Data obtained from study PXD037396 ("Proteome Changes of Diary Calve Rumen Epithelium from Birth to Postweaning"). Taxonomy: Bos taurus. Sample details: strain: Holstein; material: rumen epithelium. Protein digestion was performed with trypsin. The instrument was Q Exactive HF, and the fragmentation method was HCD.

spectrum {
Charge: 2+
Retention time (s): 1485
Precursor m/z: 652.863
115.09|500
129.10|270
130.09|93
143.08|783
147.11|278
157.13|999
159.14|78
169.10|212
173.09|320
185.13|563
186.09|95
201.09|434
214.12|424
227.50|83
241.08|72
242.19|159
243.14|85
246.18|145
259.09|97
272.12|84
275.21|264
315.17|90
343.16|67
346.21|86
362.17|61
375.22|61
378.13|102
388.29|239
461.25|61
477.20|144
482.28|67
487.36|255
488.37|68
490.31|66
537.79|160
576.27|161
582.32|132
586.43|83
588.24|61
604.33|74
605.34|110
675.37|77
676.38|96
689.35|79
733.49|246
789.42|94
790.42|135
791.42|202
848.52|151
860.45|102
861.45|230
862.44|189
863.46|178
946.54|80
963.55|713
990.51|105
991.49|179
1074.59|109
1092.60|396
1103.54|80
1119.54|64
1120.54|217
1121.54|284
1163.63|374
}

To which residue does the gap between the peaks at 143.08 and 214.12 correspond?
Measured gap 71.04 versus residue mass 71.04: a match to alanine (A).

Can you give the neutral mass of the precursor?
Evaluating 2 × (m/z − 1.00728) gives 1303.711 Da.

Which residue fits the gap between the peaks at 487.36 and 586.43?
Delta = 99.07; match: valine (V) (residue mass 99.07).

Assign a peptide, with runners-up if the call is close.
#1 AAAENDFVVLKK, probability 0.99

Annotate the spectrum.
143.08: b2
115.09: a2
214.12: b3
147.11: y1
129.10: y1-18
275.21: y2
487.36: y4
733.49: y6
388.29: y3
537.79: y9-17^2+
848.52: y7
1074.59: y9-17
130.09: y1-17
346.21: int FVV
272.12: int AAE
586.43: y5
343.16: b4
362.17: int DFV

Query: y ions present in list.
y1, y2, y3, y4, y5, y6 and y7.

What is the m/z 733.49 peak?
m/z 733.49 is y6: the last 6 residues (FVVLKK), charge 1+.